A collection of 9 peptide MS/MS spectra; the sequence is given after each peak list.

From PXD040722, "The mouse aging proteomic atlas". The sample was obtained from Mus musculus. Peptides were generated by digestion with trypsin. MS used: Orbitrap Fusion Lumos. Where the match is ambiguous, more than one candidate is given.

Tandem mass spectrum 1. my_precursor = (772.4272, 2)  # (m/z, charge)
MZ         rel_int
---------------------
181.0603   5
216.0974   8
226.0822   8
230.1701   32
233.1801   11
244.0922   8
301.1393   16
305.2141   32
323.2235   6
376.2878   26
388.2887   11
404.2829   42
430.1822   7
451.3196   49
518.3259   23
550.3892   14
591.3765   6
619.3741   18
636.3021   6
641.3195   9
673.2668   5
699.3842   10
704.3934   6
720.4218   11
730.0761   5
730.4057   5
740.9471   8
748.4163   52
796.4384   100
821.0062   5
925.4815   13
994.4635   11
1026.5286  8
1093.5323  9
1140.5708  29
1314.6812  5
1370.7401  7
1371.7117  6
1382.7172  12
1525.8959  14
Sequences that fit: {"[+304.2071]-VNTEPC[+45.9877]VK[+304.2071]": "90%"}
Ions assigned: 451.3196 is y1; 550.3892 is y2; 699.3842 is y3; 796.4384 is y4; 925.4815 is y5; 1026.5286 is y6; 1140.5708 is y7; 404.2829 is b1; 518.3259 is b2; 619.3741 is b3; 748.4163 is b4; 994.4635 is b6; 1093.5323 is b7; 730.4057 is b4-18; 376.2878 is a1; 591.3765 is a3; 720.4218 is a4; 216.0974 is int. NT; 305.2141 is cleaved tag

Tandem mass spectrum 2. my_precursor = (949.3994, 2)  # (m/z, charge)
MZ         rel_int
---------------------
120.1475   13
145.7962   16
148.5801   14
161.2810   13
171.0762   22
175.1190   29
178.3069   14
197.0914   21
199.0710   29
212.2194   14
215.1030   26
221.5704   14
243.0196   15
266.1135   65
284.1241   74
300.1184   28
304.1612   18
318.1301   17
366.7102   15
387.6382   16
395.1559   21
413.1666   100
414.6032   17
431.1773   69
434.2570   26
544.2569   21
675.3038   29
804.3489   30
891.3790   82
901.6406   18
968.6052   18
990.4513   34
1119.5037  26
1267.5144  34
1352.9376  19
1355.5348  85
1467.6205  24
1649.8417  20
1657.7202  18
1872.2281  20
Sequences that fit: {"[+42.0106]-ATSELSC[+45.9877]QVSEENQER": "90%"}
Ions assigned: 175.1190 is y1; 304.1612 is y2; 675.3038 is y5; 804.3489 is y6; 891.3790 is y7; 990.4513 is y8; 1267.5144 is y10; 1467.6205 is y12; 215.1030 is b2; 431.1773 is b4; 544.2569 is b5; 197.0914 is b2-18; 284.1241 is b3-18; 413.1666 is b4-18; 300.1184 is int. TSE-18; 318.1301 is int. TSE

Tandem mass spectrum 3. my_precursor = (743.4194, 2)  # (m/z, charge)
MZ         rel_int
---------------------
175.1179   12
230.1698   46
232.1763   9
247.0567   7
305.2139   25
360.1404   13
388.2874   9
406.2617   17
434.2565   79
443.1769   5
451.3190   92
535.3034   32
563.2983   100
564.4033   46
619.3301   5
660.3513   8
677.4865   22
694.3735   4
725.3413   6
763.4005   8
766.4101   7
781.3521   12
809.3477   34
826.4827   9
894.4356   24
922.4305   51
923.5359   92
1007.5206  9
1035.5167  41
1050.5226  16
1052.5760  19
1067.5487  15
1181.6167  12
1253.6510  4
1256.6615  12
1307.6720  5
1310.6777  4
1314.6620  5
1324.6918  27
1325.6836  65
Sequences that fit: {"[+304.2071]-EEPC[+45.9877]LLK[+304.2071]": "90%"}
Ions assigned: 451.3190 is y1; 564.4033 is y2; 677.4865 is y3; 826.4827 is y4; 923.5359 is y5; 1052.5760 is y6; 434.2565 is b1; 563.2983 is b2; 660.3513 is b3; 809.3477 is b4; 922.4305 is b5; 1035.5167 is b6; 406.2617 is a1; 535.3034 is a2; 781.3521 is a4; 894.4356 is a5; 1007.5206 is a6; 247.0567 is int. PC[+45.9877]; 360.1404 is int. PC[+45.9877]L; 305.2139 is cleaved tag

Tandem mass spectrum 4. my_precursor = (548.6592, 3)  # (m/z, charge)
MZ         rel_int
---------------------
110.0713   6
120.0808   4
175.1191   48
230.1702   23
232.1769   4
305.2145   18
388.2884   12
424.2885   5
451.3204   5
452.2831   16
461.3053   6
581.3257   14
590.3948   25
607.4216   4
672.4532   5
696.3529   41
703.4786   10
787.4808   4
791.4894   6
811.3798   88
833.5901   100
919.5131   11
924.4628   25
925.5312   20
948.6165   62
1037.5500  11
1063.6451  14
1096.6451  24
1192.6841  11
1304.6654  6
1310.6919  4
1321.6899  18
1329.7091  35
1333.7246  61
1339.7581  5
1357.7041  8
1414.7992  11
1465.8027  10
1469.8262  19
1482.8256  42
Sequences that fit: {"(+304.21)-FEDDLIK(+304.21)R": "99%"}
Modifications: a TMTpro tag on the N-terminus and a TMTpro tag on K7; Elemental formula: C62[13C]14H124N14[15N]4O21; Matched intensity: 59%
Ions assigned: 175.1191 is y1; 607.4216 is y2; 833.5901 is y4; 948.6165 is y5; 1063.6451 is y6; 1192.6841 is y7; 452.2831 is b1; 581.3257 is b2; 696.3529 is b3; 811.3798 is b4; 924.4628 is b5; 1037.5500 is b6; 590.3948 is y2-17; 703.4786 is y3-17; 424.2885 is a1; 120.0808 is imm(F); 305.2145 is cleaved tag

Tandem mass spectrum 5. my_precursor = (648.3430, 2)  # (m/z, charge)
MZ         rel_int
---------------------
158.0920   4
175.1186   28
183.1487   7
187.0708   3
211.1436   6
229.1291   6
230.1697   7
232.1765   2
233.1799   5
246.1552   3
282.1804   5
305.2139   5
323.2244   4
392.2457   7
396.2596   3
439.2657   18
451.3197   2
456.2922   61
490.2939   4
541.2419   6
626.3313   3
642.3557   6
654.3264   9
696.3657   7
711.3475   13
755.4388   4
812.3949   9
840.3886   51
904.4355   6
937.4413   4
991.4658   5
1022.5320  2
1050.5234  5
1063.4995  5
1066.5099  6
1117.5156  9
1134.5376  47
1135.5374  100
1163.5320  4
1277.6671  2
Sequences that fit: {"[+304.2071]-SC[+45.9877]LGEPLAR": "90%"}
Ions assigned: 175.1186 is y1; 246.1552 is y2; 456.2922 is y4; 642.3557 is y6; 755.4388 is y7; 904.4355 is y8; 392.2457 is b1; 541.2419 is b2; 654.3264 is b3; 711.3475 is b4; 840.3886 is b5; 937.4413 is b6; 1050.5234 is b7; 158.0920 is y1-17; 229.1291 is y2-17; 439.2657 is y4-17; 626.3313 is a3; 812.3949 is a5; 1022.5320 is a7; 183.1487 is int. PL-28; 187.0708 is int. GE; 211.1436 is int. PL; 282.1804 is int. PLA; 305.2139 is cleaved tag

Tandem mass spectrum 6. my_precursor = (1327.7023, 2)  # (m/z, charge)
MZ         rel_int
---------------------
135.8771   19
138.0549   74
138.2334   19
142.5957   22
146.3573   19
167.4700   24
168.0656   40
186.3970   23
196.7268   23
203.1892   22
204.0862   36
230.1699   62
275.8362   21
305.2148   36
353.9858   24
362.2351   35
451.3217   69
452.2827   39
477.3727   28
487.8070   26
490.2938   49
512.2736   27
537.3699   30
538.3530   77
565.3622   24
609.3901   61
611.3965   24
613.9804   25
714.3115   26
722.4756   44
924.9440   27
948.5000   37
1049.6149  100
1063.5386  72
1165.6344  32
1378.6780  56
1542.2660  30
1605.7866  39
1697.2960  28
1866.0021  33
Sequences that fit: {"(+304.21)-GQLGSSNDWQLDPTELASK(+304.21)": "99%"}
Modifications: a TMTpro tag on the N-terminus and a TMTpro tag on K19; Elemental formula: C103[13C]14H186N26[15N]4O39; Matched intensity: 43%
Ions assigned: 451.3217 is y1; 538.3530 is y2; 609.3901 is y3; 722.4756 is y4; 1049.6149 is y7; 362.2351 is b1; 490.2938 is b2; 948.5000 is b7; 1063.5386 is b8; 1605.7866 is b12; 512.2736 is int. PTELA; 305.2148 is cleaved tag

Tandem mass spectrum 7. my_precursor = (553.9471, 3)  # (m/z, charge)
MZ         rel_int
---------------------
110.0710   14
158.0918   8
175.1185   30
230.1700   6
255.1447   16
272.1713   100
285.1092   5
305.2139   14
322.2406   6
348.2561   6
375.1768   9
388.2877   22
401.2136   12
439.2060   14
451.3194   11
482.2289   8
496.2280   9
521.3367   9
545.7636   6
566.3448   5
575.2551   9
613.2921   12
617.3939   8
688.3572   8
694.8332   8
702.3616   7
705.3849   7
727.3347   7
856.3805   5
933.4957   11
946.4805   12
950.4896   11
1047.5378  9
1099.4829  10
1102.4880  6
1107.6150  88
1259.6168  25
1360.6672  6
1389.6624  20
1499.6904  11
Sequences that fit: {"(+304.21)-ERDVENPDEPR": "99%"}
Modifications: a TMTpro tag on the N-terminus; Elemental formula: C62[13C]7H111N19[15N]2O26; Matched intensity: 46%
Ions assigned: 175.1185 is y1; 272.1713 is y2; 401.2136 is y3; 613.2921 is y5; 727.3347 is y6; 856.3805 is y7; 705.3849 is b3; 933.4957 is b5; 1047.5378 is b6; 1259.6168 is b8; 694.8332 is b9^2; 158.0918 is y1-17; 255.1447 is y2-17; 688.3572 is b3-17; 305.2139 is cleaved tag

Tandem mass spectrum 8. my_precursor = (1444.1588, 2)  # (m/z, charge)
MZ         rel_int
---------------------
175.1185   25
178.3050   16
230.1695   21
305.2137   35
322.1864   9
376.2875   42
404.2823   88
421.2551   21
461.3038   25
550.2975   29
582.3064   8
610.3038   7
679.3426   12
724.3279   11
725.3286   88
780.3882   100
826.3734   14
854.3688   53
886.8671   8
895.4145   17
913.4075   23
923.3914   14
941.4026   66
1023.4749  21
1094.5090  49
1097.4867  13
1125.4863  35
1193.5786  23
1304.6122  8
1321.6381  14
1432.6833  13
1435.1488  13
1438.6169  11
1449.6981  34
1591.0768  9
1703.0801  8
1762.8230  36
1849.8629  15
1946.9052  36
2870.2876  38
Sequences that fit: {"[+304.2071]-VGC[+45.9877]DESPSPSEQQVAQDTEEVFR": "90%"}
Ions assigned: 175.1185 is y1; 322.1864 is y2; 421.2551 is y3; 550.2975 is y4; 679.3426 is y5; 780.3882 is y6; 895.4145 is y7; 1023.4749 is y8; 1094.5090 is y9; 1193.5786 is y10; 1321.6381 is y11; 1449.6981 is y12; 1762.8230 is y15; 1849.8629 is y16; 1946.9052 is y17; 404.2823 is b1; 461.3038 is b2; 610.3038 is b3; 725.3286 is b4; 854.3688 is b5; 941.4026 is b6; 1125.4863 is b8; 1438.6169 is b11; 1304.6122 is y11-17; 923.3914 is b6-18; 376.2875 is a1; 582.3064 is a3; 826.3734 is a5; 913.4075 is a6; 1097.4867 is a8; 1435.1488 is precursor-18^2; 305.2137 is cleaved tag

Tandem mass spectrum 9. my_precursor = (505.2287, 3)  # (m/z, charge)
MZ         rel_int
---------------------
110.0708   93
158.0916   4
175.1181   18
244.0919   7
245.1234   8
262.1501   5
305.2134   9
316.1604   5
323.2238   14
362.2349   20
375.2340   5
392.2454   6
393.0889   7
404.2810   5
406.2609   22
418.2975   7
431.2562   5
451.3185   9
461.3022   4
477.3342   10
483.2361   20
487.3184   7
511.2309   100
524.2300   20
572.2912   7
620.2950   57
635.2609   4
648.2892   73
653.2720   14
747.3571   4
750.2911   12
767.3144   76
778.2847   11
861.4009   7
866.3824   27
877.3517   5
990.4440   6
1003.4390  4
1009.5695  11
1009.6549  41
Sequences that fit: {"[+304.2071]-GC[+45.9877]HVNEC[+45.9877]LSR": "90%"}
Ions assigned: 175.1181 is y1; 262.1501 is y2; 375.2340 is y3; 524.2300 is y4; 653.2720 is y5; 767.3144 is y6; 866.3824 is y7; 1003.4390 is y8; 362.2349 is b1; 511.2309 is b2; 648.2892 is b3; 747.3571 is b4; 861.4009 is b5; 990.4440 is b6; 158.0916 is y1-17; 245.1234 is y2-17; 635.2609 is y5-18; 750.2911 is y6-17; 483.2361 is a2; 620.2950 is a3; 244.0919 is int. NE; 393.0889 is int. NEC[+45.9877]; 110.0708 is imm(H); 305.2134 is cleaved tag